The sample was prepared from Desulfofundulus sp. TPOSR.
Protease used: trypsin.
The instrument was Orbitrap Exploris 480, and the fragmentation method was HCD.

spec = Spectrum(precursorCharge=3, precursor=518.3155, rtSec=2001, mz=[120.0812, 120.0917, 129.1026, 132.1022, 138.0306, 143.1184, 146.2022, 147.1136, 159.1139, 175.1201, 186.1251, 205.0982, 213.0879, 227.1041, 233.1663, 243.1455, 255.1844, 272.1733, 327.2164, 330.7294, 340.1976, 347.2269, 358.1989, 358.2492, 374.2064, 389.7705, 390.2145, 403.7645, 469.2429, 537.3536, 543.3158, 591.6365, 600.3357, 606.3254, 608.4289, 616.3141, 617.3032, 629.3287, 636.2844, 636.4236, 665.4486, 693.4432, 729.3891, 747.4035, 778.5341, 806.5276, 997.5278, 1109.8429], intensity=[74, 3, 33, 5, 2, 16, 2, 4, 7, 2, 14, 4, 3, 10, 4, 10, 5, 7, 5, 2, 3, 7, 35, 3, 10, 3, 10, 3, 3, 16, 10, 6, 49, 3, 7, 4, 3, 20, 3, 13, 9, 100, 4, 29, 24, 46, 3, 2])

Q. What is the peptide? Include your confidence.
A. AVRPLVGIFGGKPEL
ID confidence: secure

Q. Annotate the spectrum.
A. {"F immonium": 120.0812, "y(1)": 132.1022, "a(2)": 143.1184, "int. GK": 186.1251, "int. FG": 205.0982, "int. PE": 227.1041, "int. GGK": 243.1455, "b(3)": 327.2164, "int. GGKP": 340.1976, "b(7)^2": 347.2269, "y(3)": 358.1989, "y(7)^2": 374.2064, "int. FGGK": 390.2145, "b(8)^2": 403.7645, "b(5)": 537.3536, "y(5)": 543.3158, "y(6)": 600.3357, "a(6)": 608.4289, "b(6)": 636.4236, "a(7)": 665.4486, "b(7)": 693.4432, "y(7)-H2O": 729.3891, "y(7)": 747.4035, "a(8)": 778.5341, "b(8)": 806.5276}

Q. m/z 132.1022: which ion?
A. m/z 132.1022 is y(1): the last residue (L), charge 1+.